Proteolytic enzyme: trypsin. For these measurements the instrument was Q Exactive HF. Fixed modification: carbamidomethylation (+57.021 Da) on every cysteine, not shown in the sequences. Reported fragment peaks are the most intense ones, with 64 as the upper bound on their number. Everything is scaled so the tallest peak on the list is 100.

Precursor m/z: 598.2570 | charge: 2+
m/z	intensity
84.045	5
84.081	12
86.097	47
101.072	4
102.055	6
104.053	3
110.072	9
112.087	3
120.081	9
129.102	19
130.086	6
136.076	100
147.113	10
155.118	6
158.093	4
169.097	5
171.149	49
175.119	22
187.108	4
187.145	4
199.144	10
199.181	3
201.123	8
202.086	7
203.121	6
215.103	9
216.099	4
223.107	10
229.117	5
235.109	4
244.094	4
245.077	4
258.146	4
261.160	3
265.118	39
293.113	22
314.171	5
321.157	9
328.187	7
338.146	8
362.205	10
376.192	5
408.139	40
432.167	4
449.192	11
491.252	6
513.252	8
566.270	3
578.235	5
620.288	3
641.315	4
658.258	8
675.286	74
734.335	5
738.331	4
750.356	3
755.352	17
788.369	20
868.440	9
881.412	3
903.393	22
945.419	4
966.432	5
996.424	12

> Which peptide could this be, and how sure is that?
YEDLPENCR
Chance of being right: 99%
Also possible: none close

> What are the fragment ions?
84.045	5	Imm-E-H2O
84.081	12	?
86.097	47	Imm-L/I
101.072	4	?
102.055	6	Imm-E
104.053	3	?
110.072	9	?
112.087	3	Imm-R-NH3
120.081	9	?
129.102	19	?
130.086	6	?
136.076	100	Imm-Y
147.113	10	?
155.118	6	?
158.093	4	y(1)-NH3
169.097	5	?
171.149	49	?
175.119	22	y(1)
187.108	4	?
187.145	4	?
199.144	10	?
199.181	3	?
201.123	8	internal DL-CO
202.086	7	?
203.121	6	?
215.103	9	?
216.099	4	internal EN-CO
223.107	10	?
229.117	5	internal DL
235.109	4	?
244.094	4	internal EN
245.077	4	internal ED
258.146	4	?
261.160	3	?
265.118	39	a(2)
293.113	22	b(2)
314.171	5	?
321.157	9	?
328.187	7	?
338.146	8	y(5)(2+)
362.205	10	?
376.192	5	?
408.139	40	b(3)
432.167	4	y(3)-NH3
449.192	11	y(3)
491.252	6	?
513.252	8	?
566.270	3	?
578.235	5	y(4)
620.288	3	?
641.315	4	?
658.258	8	y(5)-NH3
675.286	74	y(5)
734.335	5	?
738.331	4	?
750.356	3	?
755.352	17	?
788.369	20	y(6)
868.440	9	?
881.412	3	?
903.393	22	y(7)
945.419	4	?
966.432	5	?
996.424	12	?
Likely interfering peptide: VDLLNQHSNR (2+), giving 215.103 b(2), 328.187 b(3), 376.192 y(3), 513.252 y(4), 641.315 y(5), 755.352 y(6), 868.440 y(7)